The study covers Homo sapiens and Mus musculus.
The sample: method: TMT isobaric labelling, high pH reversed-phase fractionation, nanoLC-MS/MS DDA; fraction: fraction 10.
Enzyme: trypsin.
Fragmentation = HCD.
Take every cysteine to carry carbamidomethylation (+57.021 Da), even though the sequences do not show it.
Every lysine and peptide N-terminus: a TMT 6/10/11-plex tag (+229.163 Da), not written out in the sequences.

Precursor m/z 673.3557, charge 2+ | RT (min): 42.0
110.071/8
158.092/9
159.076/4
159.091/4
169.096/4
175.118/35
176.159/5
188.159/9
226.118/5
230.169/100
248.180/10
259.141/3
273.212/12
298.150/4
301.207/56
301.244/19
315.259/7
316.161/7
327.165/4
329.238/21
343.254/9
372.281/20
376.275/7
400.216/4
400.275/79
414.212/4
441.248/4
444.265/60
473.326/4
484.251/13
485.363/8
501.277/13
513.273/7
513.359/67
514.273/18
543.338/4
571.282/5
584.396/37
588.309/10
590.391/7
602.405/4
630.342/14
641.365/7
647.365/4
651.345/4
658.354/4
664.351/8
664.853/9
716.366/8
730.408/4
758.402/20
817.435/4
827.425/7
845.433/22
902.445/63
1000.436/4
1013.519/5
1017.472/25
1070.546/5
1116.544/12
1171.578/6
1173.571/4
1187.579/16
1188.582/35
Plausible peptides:
- VDWQSPAGTR	0.99
Modifications: only the fixed ones; Formula: C56[13C]4H93N16[15N]O18; Theoretical neutral mass: 1344.6989 Da; Error: -1.5 ppm; Backbone bonds with an ion: 8 of 9; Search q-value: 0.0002; Protein: Transmembrane protein 177 (Tmem177, Q8BPE4); Organism: Mus musculus; Observed mass: 1344.697 Da; Order not shown by the fragments: P6-A7
Peak assignments: {"175.118": "y1", "501.277": "y5", "588.309": "y6", "716.366": "y7", "902.445": "y8", "1017.472": "y9", "329.238": "b1", "444.265": "b2", "630.342": "b3", "758.402": "b4", "845.433": "b5", "1013.519": "b7", "1070.546": "b8", "158.092": "y1-NH3", "259.141": "y2-NH3", "316.161": "y3-NH3", "484.251": "y5-NH3", "571.282": "y6-NH3", "1000.436": "y9-NH3", "827.425": "b5-H2O", "301.244": "a1", "730.408": "a4", "817.435": "a5", "664.351": "parent-H2O(2+)", "226.118": "int. PAG", "327.165": "int. PAGT", "159.091": "immonium W", "230.169": "cleaved tag", "664.853": "parent-H2O(2+) iso1"}